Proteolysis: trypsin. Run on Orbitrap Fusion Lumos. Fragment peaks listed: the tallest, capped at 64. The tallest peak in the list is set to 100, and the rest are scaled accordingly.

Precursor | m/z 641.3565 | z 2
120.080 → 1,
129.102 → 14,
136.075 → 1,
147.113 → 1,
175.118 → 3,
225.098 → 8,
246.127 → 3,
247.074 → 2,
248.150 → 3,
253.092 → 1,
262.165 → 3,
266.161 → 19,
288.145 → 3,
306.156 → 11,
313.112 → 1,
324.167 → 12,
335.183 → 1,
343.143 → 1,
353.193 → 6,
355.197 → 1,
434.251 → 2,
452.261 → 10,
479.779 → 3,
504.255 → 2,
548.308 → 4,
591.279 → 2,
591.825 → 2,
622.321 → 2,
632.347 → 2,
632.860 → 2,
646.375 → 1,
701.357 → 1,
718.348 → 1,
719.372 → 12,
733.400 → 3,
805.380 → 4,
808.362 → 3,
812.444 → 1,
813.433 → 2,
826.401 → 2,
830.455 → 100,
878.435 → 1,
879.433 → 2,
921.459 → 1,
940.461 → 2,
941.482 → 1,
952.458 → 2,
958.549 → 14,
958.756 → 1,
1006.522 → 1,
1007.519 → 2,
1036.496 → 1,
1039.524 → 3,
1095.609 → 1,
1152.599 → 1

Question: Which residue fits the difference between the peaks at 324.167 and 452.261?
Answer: The interval measures 128.094 and matches lysine (K), residue mass 128.095.

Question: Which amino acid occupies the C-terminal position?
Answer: Arginine, R.

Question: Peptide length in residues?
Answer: Number of residues: 12.

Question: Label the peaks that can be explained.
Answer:
  175.118 y1
  225.098 internal SH
  266.161 internal HK
  306.156 b3-H2O
  324.167 b3
  335.183 internal SHK-H2O
  353.193 internal SHK
  355.197 internal PSGL
  434.251 b4-H2O
  452.261 b4
  479.779 y9 2+
  548.308 y10 2+
  591.825 y11 2+
  632.347 prec-H2O 2+
  646.375 y6
  733.400 y7
  812.444 y8-H2O
  813.433 y8-NH3
  830.455 y8
  958.549 y9
  1095.609 y10

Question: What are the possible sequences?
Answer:
1. VSHKPSGLVMAR: 99%